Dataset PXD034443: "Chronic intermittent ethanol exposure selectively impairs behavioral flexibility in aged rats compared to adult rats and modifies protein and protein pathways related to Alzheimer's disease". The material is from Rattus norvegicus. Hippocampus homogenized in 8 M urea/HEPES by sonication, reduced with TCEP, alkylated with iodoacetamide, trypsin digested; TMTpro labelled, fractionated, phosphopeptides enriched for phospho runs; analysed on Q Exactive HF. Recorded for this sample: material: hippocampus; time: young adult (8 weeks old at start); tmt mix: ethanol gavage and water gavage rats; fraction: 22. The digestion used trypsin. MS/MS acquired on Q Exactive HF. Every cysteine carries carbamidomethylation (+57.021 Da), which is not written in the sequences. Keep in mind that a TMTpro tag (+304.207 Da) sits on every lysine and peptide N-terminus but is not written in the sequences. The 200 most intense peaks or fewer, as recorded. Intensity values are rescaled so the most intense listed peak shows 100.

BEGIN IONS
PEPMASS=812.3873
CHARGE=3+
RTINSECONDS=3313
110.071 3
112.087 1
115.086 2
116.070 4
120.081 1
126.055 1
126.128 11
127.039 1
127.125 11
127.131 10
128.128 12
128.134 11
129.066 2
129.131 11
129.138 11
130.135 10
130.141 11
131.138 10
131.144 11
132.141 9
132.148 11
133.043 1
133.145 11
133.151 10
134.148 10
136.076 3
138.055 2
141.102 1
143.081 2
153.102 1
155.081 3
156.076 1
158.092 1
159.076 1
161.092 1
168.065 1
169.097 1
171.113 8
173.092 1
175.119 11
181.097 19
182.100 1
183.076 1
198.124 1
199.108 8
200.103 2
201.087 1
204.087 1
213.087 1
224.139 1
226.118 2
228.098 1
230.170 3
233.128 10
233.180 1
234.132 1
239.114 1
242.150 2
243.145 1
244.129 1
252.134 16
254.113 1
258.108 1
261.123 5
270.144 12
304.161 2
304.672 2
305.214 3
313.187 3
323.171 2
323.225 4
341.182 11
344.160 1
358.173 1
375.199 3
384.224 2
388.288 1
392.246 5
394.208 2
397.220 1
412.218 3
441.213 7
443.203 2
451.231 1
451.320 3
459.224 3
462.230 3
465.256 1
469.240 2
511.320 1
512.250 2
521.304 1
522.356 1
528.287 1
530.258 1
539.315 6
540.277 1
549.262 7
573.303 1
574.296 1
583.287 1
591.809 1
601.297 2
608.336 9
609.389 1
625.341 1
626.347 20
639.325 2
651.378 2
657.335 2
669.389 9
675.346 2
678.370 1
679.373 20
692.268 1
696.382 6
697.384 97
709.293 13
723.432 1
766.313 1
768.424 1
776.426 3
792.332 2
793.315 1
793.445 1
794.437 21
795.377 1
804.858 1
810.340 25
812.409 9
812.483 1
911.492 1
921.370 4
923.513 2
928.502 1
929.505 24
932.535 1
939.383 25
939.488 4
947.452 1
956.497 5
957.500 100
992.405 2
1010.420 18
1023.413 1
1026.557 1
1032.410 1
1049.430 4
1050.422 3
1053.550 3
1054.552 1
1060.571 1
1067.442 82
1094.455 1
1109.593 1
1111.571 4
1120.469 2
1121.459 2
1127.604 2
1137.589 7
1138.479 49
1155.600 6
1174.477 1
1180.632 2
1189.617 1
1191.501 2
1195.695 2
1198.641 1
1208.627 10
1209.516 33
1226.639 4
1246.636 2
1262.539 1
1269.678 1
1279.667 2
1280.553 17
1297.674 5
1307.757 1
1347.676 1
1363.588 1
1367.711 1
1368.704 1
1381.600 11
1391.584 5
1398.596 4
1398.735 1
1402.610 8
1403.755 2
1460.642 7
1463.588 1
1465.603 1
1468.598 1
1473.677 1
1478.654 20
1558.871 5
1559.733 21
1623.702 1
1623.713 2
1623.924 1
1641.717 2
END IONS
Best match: SFSAPYPTAAAGAETCSSAER (99%)
PTMs: only the fixed ones; Elemental formula: C97[13C]7H160N26[15N]2O37S; Intensity explained: 85%; Backbone bonds with an ion: 20 of 20; From protein: Dishevelled-binding antagonist of beta-catenin 3 (Dact3, M0R4J7); Protein positions: 240-260; Precursor neutral mass: 2434.140 Da
Ion assignments:
112.087,immonium R-NH3
115.086,int AA-CO
120.081,immonium F
126.128,reporter
127.125,reporter
127.131,reporter
128.128,reporter
128.134,reporter
129.066,int AG
129.131,reporter
129.138,reporter
130.135,reporter
130.141,reporter
131.138,reporter
131.144,reporter
132.141,reporter
132.148,reporter
133.043,immonium C(cam)
133.145,reporter
133.151,reporter
134.148,reporter
136.076,immonium Y
141.102,int AP-CO
143.081,int AA
155.081,int TA-H2O
158.092,y(1)-NH3
159.076,int SA
169.097,int AP
171.113,int PT-CO
173.092,int TA
175.119,y(1)
181.097,int PT-H2O
182.100,int PT-H2O+i
183.076,int AE-H2O
199.108,int PT
200.103,int AAG
201.087,int AE
226.118,int TAA-H2O
233.128,int PY-CO
234.132,int PY-CO+i
244.129,int TAA
252.134,int PTA-H2O
258.108,int GAE
261.123,int PY
270.144,int PTA
304.161,y(2)
305.214,intact tag
341.182,int PTAA
358.173,y(3)-NH3
375.199,y(3)
392.246,b(1)
412.218,int PTAAA
459.224,int PYPT
462.230,y(4)
469.240,int PTAAAG
511.320,a(2)
521.304,b(2)-H2O
530.258,int PYPTA
539.315,b(2)
549.262,y(5)
601.297,int PYPTAA
608.336,b(3)-H2O
626.347,b(3)
669.389,a(4)
679.373,b(4)-H2O
692.268,y(6)-NH3
697.384,b(4)
709.293,y(6)
776.426,b(5)-H2O
792.332,y(7)-H2O
793.315,y(7)-NH3
794.437,b(5)
810.340,y(7)
921.370,y(8)-H2O
929.505,a(6)
939.383,y(8)
939.488,b(6)-H2O
957.500,b(6)
992.405,y(9)-H2O
1010.420,y(9)
1049.430,y(10)-H2O
1067.442,y(10)
1120.469,y(11)-H2O
1127.604,a(8)
1137.589,b(8)-H2O
1138.479,y(11)
1155.600,b(8)
1191.501,y(12)-H2O
1198.641,a(9)
1208.627,b(9)-H2O
1209.516,y(12)
1226.639,b(9)
1262.539,y(13)-H2O
1269.678,a(10)
1279.667,b(10)-H2O
1280.553,y(13)
1297.674,b(10)
1363.588,y(14)-H2O
1381.600,y(14)
1460.642,y(15)-H2O
1478.654,y(15)
1623.713,y(16)-H2O
1641.717,y(16)